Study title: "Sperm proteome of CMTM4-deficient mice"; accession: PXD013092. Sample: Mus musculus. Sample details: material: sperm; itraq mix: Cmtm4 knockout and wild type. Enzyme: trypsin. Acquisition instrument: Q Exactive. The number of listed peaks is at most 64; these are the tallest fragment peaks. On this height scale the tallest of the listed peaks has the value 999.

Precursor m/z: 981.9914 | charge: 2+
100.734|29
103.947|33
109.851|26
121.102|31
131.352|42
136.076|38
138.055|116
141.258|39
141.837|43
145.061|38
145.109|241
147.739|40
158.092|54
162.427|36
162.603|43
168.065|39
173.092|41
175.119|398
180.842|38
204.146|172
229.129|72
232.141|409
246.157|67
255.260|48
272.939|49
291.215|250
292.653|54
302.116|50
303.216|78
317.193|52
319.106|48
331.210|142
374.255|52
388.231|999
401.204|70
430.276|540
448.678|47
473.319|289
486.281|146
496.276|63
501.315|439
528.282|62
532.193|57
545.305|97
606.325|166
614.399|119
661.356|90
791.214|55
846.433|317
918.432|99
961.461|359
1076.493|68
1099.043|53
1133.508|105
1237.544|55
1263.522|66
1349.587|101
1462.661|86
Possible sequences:
* (+144.10)-SVGIISEGN(+0.98)DTAEDIAAR - 99%
Modified residues: an iTRAQ 4-plex tag on the N-terminus and deamidation on N9
Calculated monoisotopic mass: 1961.9664 Da
Mass error: +1.0 ppm
Explained intensity: 71%
Backbone bonds with an ion: 14 of 17
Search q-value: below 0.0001
Neutral mass: 1961.968 Da
Order not fixed by the main ion series: S6-E7, T11-E13
Peak annotations:
100.734|29 (?)
103.947|33 (?)
109.851|26 (?)
121.102|31 (?)
131.352|42 (?)
136.076|38 (?)
138.055|116 (?)
141.258|39 (?)
141.837|43 (?)
145.061|38 (?)
145.109|241 (tag ion)
147.739|40 (?)
158.092|54 (y1-NH3)
162.427|36 (?)
162.603|43 (?)
168.065|39 (?)
173.092|41 (TA internal)
175.119|398 (y1)
180.842|38 (?)
204.146|172 (a1)
229.129|72 (y2-NH3)
232.141|409 (b1)
246.157|67 (y2)
255.260|48 (?)
272.939|49 (?)
291.215|250 (?)
292.653|54 (?)
302.116|50 (?)
303.216|78 (a2)
317.193|52 (y3)
319.106|48 (?)
331.210|142 (b2)
374.255|52 (?)
388.231|999 (b3)
401.204|70 (?)
430.276|540 (y4)
448.678|47 (?)
473.319|289 (a4)
486.281|146 (?)
496.276|63 (?)
501.315|439 (b4)
528.282|62 (y5-NH3)
532.193|57 (?)
545.305|97 (y5)
606.325|166 (?)
614.399|119 (b5)
661.356|90 (?)
791.214|55 (?)
846.433|317 (y8)
918.432|99 (?)
961.461|359 (y9)
1076.493|68 (y10)
1099.043|53 (?)
1133.508|105 (y11)
1237.544|55 (?)
1263.522|66 (?)
1349.587|101 (y13)
1462.661|86 (y14)